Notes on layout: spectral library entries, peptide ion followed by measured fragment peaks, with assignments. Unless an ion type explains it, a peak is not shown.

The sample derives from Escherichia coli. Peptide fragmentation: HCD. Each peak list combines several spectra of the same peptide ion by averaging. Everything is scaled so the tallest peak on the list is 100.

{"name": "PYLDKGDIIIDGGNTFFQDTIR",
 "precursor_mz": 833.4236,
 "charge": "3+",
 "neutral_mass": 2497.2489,
 "msms": {"175.119": [50, "y1+"], "186.124": [47, "y3-H2O++"], "233.128": [29, "a2+"], "261.123": [57, "b2+"], "288.203": [37, "y2+"], "389.251": [58, "y3+"], "504.274": [27, "y4+"], "632.339": [34, "y5+"], "779.408": [100, "y6+"], "902.467": [45, "b8+"], "926.474": [31, "y7+"], "1015.547": [49, "b9+"], "1027.525": [31, "y8+"], "1181.579": [24, "y10-NH3+"], "1353.619": [35, "y12-NH3+"], "1370.633": [48, "y12+"]}}
Reliability: 99%

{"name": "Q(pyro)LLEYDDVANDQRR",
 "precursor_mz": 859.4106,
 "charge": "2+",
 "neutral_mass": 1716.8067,
 "msms": {"136.076": [7, "imm Y"], "175.119": [26, "y1+"], "215.139": [4, "int. LE-CO"], "243.134": [16, "int. LE"], "310.213": [4, "a3+"], "338.208": [19, "b3+"], "394.125": [4, "int. YDD"], "421.218": [3, "y7-NH3++"], "429.732": [100, "y7++"], "441.267": [3, "y3-H2O+"], "442.253": [6, "y3-NH3+"], "459.280": [35, "y3+"], "467.251": [20, "b4+"], "478.733": [5, "y8-NH3++"], "487.245": [76, "y8++"], "523.167": [5, "int. EYDD"], "544.758": [4, "y9++"], "557.280": [4, "y4-NH3+"], "574.306": [3, "y4+"], "626.290": [25, "y10++"], "630.315": [7, "b5+"], "671.323": [9, "y5-NH3+"], "690.810": [5, "y11++"], "742.360": [17, "y6-NH3+"], "747.352": [4, "y12++"], "759.383": [3, "y6+"], "841.428": [7, "y7-NH3+"], "850.407": [12, "prec-H2O++"], "850.903": [24, "prec-NH3++"], "956.456": [6, "y8-NH3+"], "959.435": [3, "b8+"], "1071.484": [10, "y9-NH3+"], "1234.549": [9, "y10-NH3+"], "1363.592": [3, "y11-NH3+"], "1543.705": [5, "b13+"]}}
Reliability: 99%

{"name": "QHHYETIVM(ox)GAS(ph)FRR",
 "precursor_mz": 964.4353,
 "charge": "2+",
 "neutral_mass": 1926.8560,
 "msms": {"175.119": [39, "y1+"], "248.114": [27, "b2-H2O+"], "249.098": [21, "b2-NH3+"], "266.124": [20, "b2+"], "385.172": [17, "b3-H2O+"], "386.155": [20, "b3-NH3+"], "403.183": [20, "b3+"], "478.288": [7, "y3+"], "549.218": [10, "b4-NH3+"], "675.367": [7, "y6-H3PO4+"], "677.278": [4, "b5-H2O+"], "678.263": [11, "b5-NH3+"], "695.289": [5, "b5+"], "782.886": [28, "y13-H3PO4++"], "891.411": [6, "b7-H2O+"], "892.401": [5, "b7-NH3+"], "915.445": [82, "prec-H3PO4++"], "915.946": [100, "prec-H3PO4++ isotope"], "921.470": [5, "y8-H3PO4+"], "955.925": [6, "prec-NH3++"], "991.464": [5, "b8-NH3+"], "1135.601": [5, "y10-H3PO4+"], "1264.644": [6, "y11-H3PO4+"], "1427.705": [6, "y12-H3PO4+"]}}
Reliability: 99%